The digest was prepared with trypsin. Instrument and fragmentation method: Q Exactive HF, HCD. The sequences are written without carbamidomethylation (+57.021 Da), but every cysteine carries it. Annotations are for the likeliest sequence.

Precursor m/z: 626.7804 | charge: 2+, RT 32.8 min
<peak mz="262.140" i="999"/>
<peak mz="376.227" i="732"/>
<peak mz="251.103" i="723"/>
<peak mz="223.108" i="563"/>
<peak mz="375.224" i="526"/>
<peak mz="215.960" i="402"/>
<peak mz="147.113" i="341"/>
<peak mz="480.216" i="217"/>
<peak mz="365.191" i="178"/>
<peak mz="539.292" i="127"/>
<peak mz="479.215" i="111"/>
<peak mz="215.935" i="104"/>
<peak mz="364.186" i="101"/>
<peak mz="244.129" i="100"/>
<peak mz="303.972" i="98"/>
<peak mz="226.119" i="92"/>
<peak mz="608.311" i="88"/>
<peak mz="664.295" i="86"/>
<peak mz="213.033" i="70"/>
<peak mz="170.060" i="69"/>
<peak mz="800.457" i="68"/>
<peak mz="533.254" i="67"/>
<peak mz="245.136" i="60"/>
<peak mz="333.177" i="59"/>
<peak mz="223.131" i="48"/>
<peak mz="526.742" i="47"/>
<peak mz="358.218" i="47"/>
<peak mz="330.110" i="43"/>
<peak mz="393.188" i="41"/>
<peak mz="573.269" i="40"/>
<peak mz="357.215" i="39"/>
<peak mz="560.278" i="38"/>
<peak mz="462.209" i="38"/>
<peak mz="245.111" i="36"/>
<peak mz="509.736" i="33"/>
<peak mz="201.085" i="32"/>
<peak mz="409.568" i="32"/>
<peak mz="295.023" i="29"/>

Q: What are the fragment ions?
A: y1 +K = 147.113, y2 +D = 262.140, y3 +A = 333.177, y5 +AE = 533.254, y6 +M = 664.295, y9++ +M(ox)QL = 526.742, b2 +EA = 201.085, y2-H2O = 244.129, y2-NH3 = 245.111, b3-H2O = 330.110

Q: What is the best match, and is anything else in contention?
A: {"EAM(ox)QLMAEADK": "95%"}

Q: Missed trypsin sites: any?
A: None present.